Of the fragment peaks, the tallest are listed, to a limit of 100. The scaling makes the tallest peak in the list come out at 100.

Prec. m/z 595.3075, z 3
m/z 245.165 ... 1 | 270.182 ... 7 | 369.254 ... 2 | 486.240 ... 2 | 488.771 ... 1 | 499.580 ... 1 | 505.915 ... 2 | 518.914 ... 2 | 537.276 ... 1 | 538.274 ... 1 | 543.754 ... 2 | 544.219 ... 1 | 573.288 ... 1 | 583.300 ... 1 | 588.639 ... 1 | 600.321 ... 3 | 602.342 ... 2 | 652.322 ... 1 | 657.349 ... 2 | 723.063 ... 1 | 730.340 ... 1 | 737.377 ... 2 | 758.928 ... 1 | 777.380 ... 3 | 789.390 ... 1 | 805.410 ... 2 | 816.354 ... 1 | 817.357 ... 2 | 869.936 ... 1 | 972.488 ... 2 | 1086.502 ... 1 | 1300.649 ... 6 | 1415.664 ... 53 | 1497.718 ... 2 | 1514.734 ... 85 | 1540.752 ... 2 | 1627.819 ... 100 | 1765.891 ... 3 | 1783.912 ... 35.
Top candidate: GVIVDK(hib)DFSHPQMPK
Probability correct: 90%
Other contenders: n/a
Molecular formula: C80H126N20O24S
Calculated monoisotopic mass: 1782.8975 Da
Backbone bonds with an ion: 9 of 14
Protein match: T-complex protein 1 subunit epsilon (Cct5, P80316)
Organism: Mus musculus
Interpreted peaks: [(600.321, "y_5"), (737.377, "y_6"), (486.240, "y_8 2+"), (1086.502, "y_9"), (543.754, "y_9 2+"), (1300.649, "y_10"), (1415.664, "y_11"), (1514.734, "y_12"), (1627.819, "y_13"), (270.182, "b_3"), (369.254, "b_4"), (1540.752, "b_13"), (583.300, "y_5-NH3"), (1497.718, "y_12-NH3"), (805.410, "y_13-H2O 2+"), (1783.912, "p")]

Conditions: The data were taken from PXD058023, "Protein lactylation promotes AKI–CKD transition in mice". The sample is from Mus musculus. The sample: material: kidney. The proteins were cleaved with trypsin. The peptides were measured on timsTOF Pro. The software merged each recognised isotope cluster into one peak at charge 1.